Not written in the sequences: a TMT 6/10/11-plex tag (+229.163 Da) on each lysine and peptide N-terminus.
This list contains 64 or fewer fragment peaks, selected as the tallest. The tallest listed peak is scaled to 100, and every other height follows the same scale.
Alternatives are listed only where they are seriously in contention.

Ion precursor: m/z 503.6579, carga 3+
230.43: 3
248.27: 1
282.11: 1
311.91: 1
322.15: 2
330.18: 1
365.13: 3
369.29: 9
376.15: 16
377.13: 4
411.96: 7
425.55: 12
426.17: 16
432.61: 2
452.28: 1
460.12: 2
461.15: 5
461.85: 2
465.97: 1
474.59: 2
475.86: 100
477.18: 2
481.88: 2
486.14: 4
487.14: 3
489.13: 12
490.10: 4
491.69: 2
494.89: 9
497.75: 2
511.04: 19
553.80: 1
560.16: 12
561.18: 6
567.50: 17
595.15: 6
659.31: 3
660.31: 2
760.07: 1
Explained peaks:
376.15,y1+ +K
489.13,y2+ +L
560.16,y3+ +A
659.31,y4+ +V
369.29,b5++
426.17,b6++ +I
511.04,b8++ +VA
567.50,b9++ +L
377.13,y1+ M+1
490.10,y2+ M+1
Ranked matches: {"GHVVDIVALK": "confident"}
Molecular formula: C64[13C]8H123N15[15N]2O17
Error: +1.8 ppm
Intensity explained: 38%
Source protein: U2 small nuclear ribonucleoprotein B'' (SNRPB2, P08579)
Protein's organism: Homo sapiens
Stretches of unproven order: G1-D5

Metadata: Species of origin: Homo sapiens. The study asks why CRKL amplification drives acral melanoma and identifies CRKL interaction partners by immunoprecipitation mass spectrometry. A melanoma cell line overexpressing V5-tagged CRKL was compared with one overexpressing untagged CRKL, with anti-V5 pull-downs in replicates combined into one TMT11-plex set. Cleaved with trypsin. Instrument: Orbitrap Fusion Lumos; fragmentation: CID. The fragment scans are low resolution (about ±0.5 m/z).